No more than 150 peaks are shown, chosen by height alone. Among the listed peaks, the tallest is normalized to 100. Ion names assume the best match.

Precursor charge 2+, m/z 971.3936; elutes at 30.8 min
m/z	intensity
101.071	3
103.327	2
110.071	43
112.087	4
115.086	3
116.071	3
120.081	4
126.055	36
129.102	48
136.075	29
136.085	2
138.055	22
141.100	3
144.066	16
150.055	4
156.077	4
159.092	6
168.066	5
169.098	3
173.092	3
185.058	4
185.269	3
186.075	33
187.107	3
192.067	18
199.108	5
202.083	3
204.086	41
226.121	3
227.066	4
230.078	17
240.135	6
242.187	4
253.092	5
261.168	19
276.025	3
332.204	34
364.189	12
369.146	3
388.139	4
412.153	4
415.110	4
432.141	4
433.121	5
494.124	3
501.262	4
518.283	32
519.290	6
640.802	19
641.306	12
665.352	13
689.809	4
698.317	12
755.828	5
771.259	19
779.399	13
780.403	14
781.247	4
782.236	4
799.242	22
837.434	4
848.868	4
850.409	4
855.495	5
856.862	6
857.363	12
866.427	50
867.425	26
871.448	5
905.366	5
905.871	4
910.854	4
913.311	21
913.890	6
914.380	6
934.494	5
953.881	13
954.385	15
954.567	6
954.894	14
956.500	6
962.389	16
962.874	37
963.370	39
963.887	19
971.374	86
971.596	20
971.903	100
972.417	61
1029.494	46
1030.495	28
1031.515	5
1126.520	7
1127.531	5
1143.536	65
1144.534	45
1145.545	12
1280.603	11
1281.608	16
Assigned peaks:
  110.07 Imm-H
  112.09 Imm-R-NH3
  120.08 Imm-F
  136.08 Imm-Y
  159.09 Imm-W
  202.08 a2
  230.08 b2
  253.09 internal DH
  261.17 y2
  332.20 y3
  415.11 b4-NH3
  432.14 b4
  433.12 internal SDDD
  501.26 y4-NH3
  518.28 y4
  519.29 y4 M+1
  640.80 y10^2+
  641.31 y10^2+ M+1
  665.35 y5
  689.81 y11-NH3^2+
  698.32 y11^2+
  755.83 y12^2+
  771.26 a7
  779.40 y6
  781.25 b7-H2O
  782.24 b7-NH3
  799.24 b7
  856.86 y14^2+
  857.36 y14^2+ M+1
  866.43 y7
  867.43 y7 M+1
  905.37 y15-NH3^2+
  905.87 y15-NH3^2+ M+1
  913.31 b8
  913.89 y15^2+
  962.39 precursor-H2O^2+
  962.87 precursor-NH3^2+
  963.37 precursor-NH3^2+ M+1
  1029.49 y8
  1030.50 y8 M+1
  1126.52 y9-NH3
  1127.53 y9-NH3 M+1
  1143.54 y9
  1144.53 y9 M+1
  1145.55 y9 M+2
  1280.60 y10
  1281.61 y10 M+1
Top candidate: DNSDDDHNYSNFWASR-(amid) - 0.99
Elemental formula: C81H108N26O31
Calculated mass: 1940.7674 Da
Explained intensity: 53%
From protein: Neuropeptide NTL (A0A2U9PFR7)
Residues: 151-166
Protein's organism: Diaphorina citri
Order taken from the database: S3-D4, S15-R16

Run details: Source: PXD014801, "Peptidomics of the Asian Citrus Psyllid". Sample from Diaphorina citri. The peptides were not produced by a protease digestion step. What were the spectra measured on? Orbitrap Fusion Lumos.